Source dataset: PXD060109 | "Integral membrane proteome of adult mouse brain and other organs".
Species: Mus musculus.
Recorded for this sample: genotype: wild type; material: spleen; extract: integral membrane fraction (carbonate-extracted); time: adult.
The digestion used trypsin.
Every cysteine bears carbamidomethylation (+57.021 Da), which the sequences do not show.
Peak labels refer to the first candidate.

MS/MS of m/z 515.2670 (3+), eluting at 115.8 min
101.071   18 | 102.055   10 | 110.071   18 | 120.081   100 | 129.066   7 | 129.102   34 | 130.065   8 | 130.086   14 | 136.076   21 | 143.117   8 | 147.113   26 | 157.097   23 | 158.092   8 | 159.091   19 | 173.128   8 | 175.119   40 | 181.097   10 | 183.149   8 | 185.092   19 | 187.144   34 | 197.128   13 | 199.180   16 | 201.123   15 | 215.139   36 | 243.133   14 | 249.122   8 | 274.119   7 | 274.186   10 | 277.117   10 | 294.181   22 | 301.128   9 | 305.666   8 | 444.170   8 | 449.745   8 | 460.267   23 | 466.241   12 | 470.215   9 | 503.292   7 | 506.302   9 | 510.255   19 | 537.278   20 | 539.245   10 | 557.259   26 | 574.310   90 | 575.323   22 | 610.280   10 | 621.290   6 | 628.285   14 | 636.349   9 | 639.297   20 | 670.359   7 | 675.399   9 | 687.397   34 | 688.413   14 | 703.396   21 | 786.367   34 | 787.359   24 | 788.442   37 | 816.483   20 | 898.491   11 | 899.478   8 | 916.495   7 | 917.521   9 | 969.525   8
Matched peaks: 175.119: y1, 274.186: y2, 460.267: y3, 574.310: y4, 687.397: y5, 788.442: y6, 916.495: y7, 185.092: b2, 444.170: b5, 557.259: b6, 628.285: b7, 158.092: y1-NH3, 670.359: y5-NH3, 898.491: y7-H2O, 899.478: y7-NH3, 449.745: y7-H2O²⁺, 969.525: y8-H2O, 539.245: b6-H2O, 610.280: b7-H2O, 157.097: a2, 101.071: imm(Q), 159.091: imm(W)
Interpretation: SPSN[Deamidated]GLAQTLNWVR
Estimated probability: 90%
Mods: deamidation on N4
Elemental formula: C67H106N20O22
Precursor mass error: +0.1 ppm
Intensity explained: 37%
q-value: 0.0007
Protein's organism: Mus musculus
Measured neutral mass: 1542.779 Da
Order not fixed by the main ion series: S1-P2, S3-G5